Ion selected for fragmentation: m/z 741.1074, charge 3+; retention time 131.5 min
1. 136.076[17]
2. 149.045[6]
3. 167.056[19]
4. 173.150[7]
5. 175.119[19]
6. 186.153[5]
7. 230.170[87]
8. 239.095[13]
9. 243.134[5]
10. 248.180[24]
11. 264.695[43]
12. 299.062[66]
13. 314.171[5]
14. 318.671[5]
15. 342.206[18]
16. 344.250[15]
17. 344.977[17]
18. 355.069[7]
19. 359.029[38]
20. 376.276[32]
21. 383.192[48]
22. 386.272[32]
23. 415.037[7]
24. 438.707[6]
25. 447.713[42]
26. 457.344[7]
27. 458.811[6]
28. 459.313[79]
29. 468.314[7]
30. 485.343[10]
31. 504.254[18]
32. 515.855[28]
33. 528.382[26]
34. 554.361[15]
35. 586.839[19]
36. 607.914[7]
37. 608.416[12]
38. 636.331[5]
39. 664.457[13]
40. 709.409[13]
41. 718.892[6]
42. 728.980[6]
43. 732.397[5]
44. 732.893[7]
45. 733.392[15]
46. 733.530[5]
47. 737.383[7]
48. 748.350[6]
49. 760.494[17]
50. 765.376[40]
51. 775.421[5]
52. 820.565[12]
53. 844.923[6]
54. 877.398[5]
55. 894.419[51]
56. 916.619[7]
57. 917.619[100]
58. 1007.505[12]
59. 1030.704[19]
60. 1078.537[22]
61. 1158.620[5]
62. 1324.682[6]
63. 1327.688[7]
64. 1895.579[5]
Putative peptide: [TMT6plex]-RVC[Trioxidation]EEIAIIPSK[TMT6plex]K[TMT6plex], probability 0.90
Mods: a TMT 6/10/11-plex tag on the N-terminus, trioxidation on C3, a TMT 6/10/11-plex tag on K12 and a TMT 6/10/11-plex tag on K13
Calculated mass: 2220.3120 Da
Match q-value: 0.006
Measured neutral mass: 2220.300 Da
Peak annotations: 230.170 = whole tag, 243.134 = internal EI, 314.171 = internal EIA, 318.671 = b_3^2, 376.276 = y_1, 383.192 = b_4^2, 386.272 = b_1, 438.707 = b_5-H2O^2, 447.713 = b_5^2, 457.344 = a_2, 459.313 = y_4^2, 468.314 = b_2-NH3, 485.343 = b_2, 504.254 = b_6^2, 515.855 = y_5^2, 607.914 = y_7^2, 636.331 = b_3, 664.457 = y_8^2, 728.980 = y_9^2, 733.530 = y_2, 737.383 = a_4, 748.350 = b_4-NH3, 765.376 = b_4, 820.565 = y_3, 877.398 = b_5-NH3, 894.419 = b_5, 917.619 = y_4, 1007.505 = b_6, 1030.704 = y_5, 1078.537 = b_7

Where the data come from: Species: Homo sapiens. Sample details: material: lung tissue; clinical group: never-smoker lung adenocarcinoma without EGFR or ALK alteration; extract: tryptic peptides, high-pH reversed-phase fraction, global proteome; fraction: 6. The proteins were cleaved with trypsin. The fragmentation method was HCD, and the measurements were made on Q Exactive.